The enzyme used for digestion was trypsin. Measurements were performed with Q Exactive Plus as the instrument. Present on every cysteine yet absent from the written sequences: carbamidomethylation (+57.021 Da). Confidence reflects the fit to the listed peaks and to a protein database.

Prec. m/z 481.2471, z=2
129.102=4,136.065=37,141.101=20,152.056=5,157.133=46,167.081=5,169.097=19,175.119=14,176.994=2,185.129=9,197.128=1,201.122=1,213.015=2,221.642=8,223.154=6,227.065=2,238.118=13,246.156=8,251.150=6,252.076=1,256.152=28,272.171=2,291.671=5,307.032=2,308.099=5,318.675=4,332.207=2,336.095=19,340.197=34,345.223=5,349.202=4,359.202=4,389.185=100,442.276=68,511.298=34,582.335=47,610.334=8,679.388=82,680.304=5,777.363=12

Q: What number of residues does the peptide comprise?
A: 9 residues.

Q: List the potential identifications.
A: ALPAS(+79.97)PVAR, probability 99%

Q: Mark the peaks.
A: {"y7 2+": 389.185, "y7-H3PO4": 679.388, "y4": 442.276, "y6-H3PO4": 582.335, "a2": 157.133, "y5-H3PO4": 511.298, "y7-H3PO4 2+": 340.197, "y5-H3PO4 2+": 256.152, "int(PA-CO)": 141.101, "int(PA)": 169.097, "int(PAS(+79.97))": 336.095, "y1": 175.119, "y7": 777.363, "b2": 185.129, "y4 2+": 221.642, "y2": 246.156, "y6-H3PO4 2+": 291.671, "y6": 680.304, "y3": 345.223, "int(PV)": 197.128}

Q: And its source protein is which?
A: SH2 domain-containing protein 3C (SH2D3C, Q8N5H7), residues 436 to 444.

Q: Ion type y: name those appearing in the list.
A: y1, y2, y3, y4, y6 and y7.

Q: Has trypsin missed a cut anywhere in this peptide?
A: None present.

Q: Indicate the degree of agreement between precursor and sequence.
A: The m/z calculates to 481.2470, so the error is +0.3 ppm.